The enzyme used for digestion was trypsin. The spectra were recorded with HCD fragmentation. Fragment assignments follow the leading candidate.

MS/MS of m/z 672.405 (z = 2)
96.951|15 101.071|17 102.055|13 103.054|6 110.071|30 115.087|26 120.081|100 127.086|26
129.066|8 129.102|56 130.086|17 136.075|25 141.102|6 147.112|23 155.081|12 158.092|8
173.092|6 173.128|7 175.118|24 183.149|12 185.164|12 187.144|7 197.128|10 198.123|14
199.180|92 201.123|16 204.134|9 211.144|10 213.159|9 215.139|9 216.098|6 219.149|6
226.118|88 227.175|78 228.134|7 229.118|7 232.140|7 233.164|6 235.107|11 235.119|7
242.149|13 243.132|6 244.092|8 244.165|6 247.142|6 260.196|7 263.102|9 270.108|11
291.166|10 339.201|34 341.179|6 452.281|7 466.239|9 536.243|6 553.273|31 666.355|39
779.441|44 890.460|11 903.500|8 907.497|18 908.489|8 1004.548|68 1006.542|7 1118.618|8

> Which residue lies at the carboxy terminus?
R (arginine).

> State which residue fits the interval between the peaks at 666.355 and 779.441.
The difference is 113.086, which corresponds to leucine or isoleucine (L/I), residue mass 113.084.

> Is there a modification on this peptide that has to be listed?
No.

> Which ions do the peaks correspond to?
175.118 -> y1 | 232.140 -> y2 | 466.239 -> y4 | 553.273 -> y5 | 666.355 -> y6 | 779.441 -> y7 | 907.497 -> y8 | 1004.548 -> y9 | 227.175 -> b2 | 158.092 -> y1-NH3 | 536.243 -> y5-NH3 | 199.180 -> a2 | 173.128 -> internal-IS-CO | 183.149 -> internal-LP-CO | 198.123 -> internal-PQ-CO | 201.123 -> internal-IS | 211.144 -> internal-LP | 226.118 -> internal-PQ | 235.107 -> internal-SF | 242.149 -> internal-QI | 339.201 -> internal-LPQ | 101.071 -> immonium Q | 120.081 -> immonium F

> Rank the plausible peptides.
LLLPQIISSFGR
Match probability: 99%

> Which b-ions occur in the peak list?
b2.

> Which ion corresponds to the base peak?
Assignment for m/z 120.081: immonium F, i.e. the immonium ion of phenylalanine.

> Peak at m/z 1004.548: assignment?
The peak at m/z 1004.548 is the ion y9, which here means the last 9 residues (PQIISSFGR), charge 1+.